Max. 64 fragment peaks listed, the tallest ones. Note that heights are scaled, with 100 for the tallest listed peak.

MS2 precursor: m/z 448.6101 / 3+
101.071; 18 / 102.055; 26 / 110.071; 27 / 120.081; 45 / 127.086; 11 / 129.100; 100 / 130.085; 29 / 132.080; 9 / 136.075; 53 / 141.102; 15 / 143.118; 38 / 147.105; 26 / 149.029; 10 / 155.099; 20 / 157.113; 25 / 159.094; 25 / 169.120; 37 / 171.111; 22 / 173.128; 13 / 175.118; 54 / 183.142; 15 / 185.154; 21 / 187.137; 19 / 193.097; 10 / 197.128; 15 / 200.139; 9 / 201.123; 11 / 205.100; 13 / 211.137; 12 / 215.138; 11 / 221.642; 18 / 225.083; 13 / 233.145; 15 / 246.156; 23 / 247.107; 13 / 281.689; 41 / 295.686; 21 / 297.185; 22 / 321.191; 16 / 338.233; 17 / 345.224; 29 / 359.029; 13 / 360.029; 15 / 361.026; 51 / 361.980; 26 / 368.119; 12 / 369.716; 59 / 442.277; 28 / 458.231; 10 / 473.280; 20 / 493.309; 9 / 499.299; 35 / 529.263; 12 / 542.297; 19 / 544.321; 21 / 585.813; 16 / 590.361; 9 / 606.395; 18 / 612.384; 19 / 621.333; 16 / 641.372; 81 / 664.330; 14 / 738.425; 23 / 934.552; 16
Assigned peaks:
| m/z | ion |
|---|---|
| 175.118 | y1 +R |
| 345.224 | y3 +AV |
| 473.280 | y4 +Q |
| 544.321 | y5 +A |
| 641.372 | y6 +P |
| 321.191 | y6^2+ |
| 738.425 | y7 +P |
| 369.716 | y7^2+ |
| 934.552 | y9 +PV |
| 606.395 | b6 |
| 197.128 | b4-NH3^2+ |
| 493.309 | internal-PAKPV |
| 590.361 | internal-PAKPVP |
| 101.071 | imm Q |
Call: LPAKPVPPAQAVR
How sure: very strong
Alternative assignments: none
Modifications: none
Formula: C62H106N18O15
Calculated monoisotopic mass: 1342.8085 Da
Matched intensity: 26%
Bonds covered: 7 of 12
Order not shown by the fragments: L1-K4, P5-V6, A11-V12

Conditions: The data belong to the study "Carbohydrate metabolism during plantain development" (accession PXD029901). The sample analysed here came from Musa AAB Group. Lyophilized fruit pulp; phenol extraction with ammonium acetate precipitation; 20 µg protein trypsin digested, C18 spin column cleanup; Ultimate 3000 UPLC with Q Exactive Orbitrap; label-free quantification in Progenesis with Mascot search. Conditions of this sample: material: fruit pulp; extract: phenol extraction, ammonium acetate precipitation, tryptic digest. Enzyme used for proteolysis: trypsin. The data come from Q Exactive.